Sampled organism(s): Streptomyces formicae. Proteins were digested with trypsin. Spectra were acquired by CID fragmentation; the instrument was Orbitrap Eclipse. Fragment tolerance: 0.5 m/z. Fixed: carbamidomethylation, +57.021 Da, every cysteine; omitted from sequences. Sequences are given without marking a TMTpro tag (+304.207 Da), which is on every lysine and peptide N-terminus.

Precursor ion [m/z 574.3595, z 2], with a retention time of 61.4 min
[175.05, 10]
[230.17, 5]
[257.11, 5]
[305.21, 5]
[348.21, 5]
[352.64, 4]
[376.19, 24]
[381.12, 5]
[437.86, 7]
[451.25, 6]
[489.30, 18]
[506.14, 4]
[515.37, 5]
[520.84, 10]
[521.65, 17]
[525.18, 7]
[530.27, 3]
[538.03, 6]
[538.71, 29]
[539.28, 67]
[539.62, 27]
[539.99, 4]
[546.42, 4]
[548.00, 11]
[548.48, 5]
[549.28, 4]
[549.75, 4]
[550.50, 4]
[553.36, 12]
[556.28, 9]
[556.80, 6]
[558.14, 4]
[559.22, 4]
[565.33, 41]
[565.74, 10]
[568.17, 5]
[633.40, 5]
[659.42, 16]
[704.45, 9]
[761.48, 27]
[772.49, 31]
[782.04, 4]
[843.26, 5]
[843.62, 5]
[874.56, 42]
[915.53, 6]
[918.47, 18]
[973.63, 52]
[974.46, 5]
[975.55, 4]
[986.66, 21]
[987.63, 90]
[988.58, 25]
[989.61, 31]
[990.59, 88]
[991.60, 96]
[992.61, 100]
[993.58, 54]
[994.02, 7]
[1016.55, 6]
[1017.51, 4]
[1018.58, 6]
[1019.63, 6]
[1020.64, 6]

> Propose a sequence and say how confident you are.
ALSGAGLVR
Match probability: 99%
Next best: none in contention

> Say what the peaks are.
175.05 = y1; 257.11 = y2-17; 348.21 = a1; 376.19 = b1; 489.30 = b2; 515.37 = y5; 548.48 = a3; 565.33 = parent-18^2+; 633.40 = b4; 659.42 = y7; 704.45 = b5; 761.48 = b6; 772.49 = y8; 874.56 = b7; 973.63 = b8; 974.46 = b8 M+1

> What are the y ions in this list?
y1, y5, y7 and y8.

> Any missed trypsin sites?
Count: 0.

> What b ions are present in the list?
b1, b2, b4, b5, b6, b7 and b8.